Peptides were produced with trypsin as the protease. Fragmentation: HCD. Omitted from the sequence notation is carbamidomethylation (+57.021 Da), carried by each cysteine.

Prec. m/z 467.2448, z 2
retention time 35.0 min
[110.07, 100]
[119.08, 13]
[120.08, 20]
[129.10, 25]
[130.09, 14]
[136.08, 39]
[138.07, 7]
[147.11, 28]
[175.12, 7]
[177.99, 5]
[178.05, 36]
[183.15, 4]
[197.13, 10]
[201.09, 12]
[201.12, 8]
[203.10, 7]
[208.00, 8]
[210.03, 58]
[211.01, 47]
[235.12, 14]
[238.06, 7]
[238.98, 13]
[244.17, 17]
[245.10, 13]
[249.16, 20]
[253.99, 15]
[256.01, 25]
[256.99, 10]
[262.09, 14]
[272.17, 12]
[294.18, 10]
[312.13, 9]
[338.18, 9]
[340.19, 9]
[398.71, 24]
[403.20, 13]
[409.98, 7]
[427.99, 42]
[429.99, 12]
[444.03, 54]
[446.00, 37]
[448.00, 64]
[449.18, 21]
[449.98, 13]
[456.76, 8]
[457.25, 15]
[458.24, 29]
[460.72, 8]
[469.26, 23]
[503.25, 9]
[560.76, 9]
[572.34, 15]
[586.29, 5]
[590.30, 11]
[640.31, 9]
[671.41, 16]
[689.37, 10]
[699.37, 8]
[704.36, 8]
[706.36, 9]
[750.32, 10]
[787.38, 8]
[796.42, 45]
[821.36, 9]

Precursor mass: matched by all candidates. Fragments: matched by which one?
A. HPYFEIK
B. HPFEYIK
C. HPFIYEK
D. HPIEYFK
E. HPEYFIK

Answer: D
Matched b and y ions by option: 6 for A, 6 for B, 6 for C, 9 for D and 6 for E.

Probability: 99%
Fragment assignments:
* 110.07 = immonium H
* 120.08 = immonium F
* 129.10 = y(1)-H2O
* 130.09 = y(1)-NH3
* 136.08 = immonium Y
* 147.11 = y(1)
* 235.12 = b(2)
* 294.18 = y(2)
* 340.19 = internal-PIE
* 398.71 = y(6)(2+)
* 458.24 = precursor-H2O(2+)
* 503.25 = internal-PIEY
* 586.29 = y(4)
* 640.31 = b(5)
* 699.37 = y(5)
* 787.38 = b(6)
* 796.42 = y(6)